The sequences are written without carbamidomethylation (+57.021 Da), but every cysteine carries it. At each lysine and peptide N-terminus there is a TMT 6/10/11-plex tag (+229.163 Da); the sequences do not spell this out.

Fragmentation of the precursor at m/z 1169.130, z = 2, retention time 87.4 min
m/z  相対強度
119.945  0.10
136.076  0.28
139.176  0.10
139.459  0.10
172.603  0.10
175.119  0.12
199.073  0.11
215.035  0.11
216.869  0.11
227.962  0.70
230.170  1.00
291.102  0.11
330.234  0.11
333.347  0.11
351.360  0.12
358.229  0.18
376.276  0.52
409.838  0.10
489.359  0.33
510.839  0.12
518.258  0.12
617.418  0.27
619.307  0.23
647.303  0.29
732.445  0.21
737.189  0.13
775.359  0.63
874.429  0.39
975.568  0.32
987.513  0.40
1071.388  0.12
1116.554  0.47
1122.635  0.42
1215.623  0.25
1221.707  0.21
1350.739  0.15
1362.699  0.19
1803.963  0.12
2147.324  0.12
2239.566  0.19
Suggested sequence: QCEQVLEVFSGVDQLK, 99%
Modified residues: only the fixed ones | Molecular formula: C97[13C]8H171N23[15N]2O32S | Calculated mass: 2336.2452 Da | Bond coverage: 13 of 15 | Source protein: Eukaryotic translation initiation factor 3 subunit M (eIF3m, Q7JVI3) | Position in protein: 135-150 | Organism: Drosophila melanogaster | Neutral mass: 2336.245 Da | Residues whose order the peaks leave open: S10-V12
Assigned peaks:
ion	m/z
y1	376.276
y2	489.359
y3	617.418
y4	732.445
y7	975.568
y8	1122.635
y9	1221.707
y10	1350.739
b1	358.229
b2	518.258
b3	647.303
b4	775.359
b5	874.429
b6	987.513
b7	1116.554
b8	1215.623
b9	1362.699
a1	330.234
a3	619.307
intact tag	230.170

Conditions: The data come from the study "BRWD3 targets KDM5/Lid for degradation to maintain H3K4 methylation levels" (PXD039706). The sample was sourced from Drosophila melanogaster. Conditions of this sample: material: embryos; time: 18-24 h after egg laying; extract: anti-HA immunoprecipitation; mixed conditions: BRWD3-HA IP and Oregon-R control IP, 3 replicates each. Cleavage enzyme: trypsin. Run on Orbitrap Fusion, fragmented with HCD.